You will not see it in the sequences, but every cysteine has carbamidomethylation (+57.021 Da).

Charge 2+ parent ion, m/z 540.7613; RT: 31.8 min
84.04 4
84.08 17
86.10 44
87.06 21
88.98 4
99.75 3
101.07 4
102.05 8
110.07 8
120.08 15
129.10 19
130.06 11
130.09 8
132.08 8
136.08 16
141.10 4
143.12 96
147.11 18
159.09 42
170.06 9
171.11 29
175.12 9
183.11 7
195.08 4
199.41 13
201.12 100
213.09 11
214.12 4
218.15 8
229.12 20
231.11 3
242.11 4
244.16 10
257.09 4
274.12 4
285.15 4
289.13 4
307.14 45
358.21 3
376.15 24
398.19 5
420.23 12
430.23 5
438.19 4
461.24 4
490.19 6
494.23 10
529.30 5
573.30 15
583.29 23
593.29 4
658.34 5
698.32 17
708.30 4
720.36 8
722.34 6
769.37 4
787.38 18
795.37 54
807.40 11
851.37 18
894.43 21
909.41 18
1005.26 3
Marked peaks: 147.11 y1 +K; 244.16 y2 +P; 358.21 y3 +N; 573.30 y5 +SQ; 720.36 y6 +F; 807.40 y7 +S; 894.43 y8 +S; 274.12 b2 +WS; 129.10 y1-H2O; 130.09 y1-NH3; 84.04 imm(Q-NH3); 84.08 imm(K-NH3); 87.06 imm(N); 101.07 imm(Q); 120.08 imm(F); 159.09 imm(W)
Candidates, best first:
* WSSFSQNPK (fairly confident)
Elemental formula: C49H69N13O15
Calculated monoisotopic mass: 1079.5036 Da
Precursor error: +4.1 ppm
Intensity explained: 23%
Precursor neutral mass: 1079.508 Da
Residues the ladder does not order: S5-Q6
Likely also present: AVNPDYICK/2 at m/z 540.26, with 171.11 b2; 285.15 b3; 307.14 y2; 420.23 y3; 583.29 y4; 698.32 y5; 795.37 y6; 909.41 y7

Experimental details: Sample organism: Schistosoma mansoni. Conditions of this sample: material: esophageal fragment of adult worm; time: adult, 45 days after mouse infection. The peptides come from proteins digested with trypsin. Instrument = Q Exactive HF.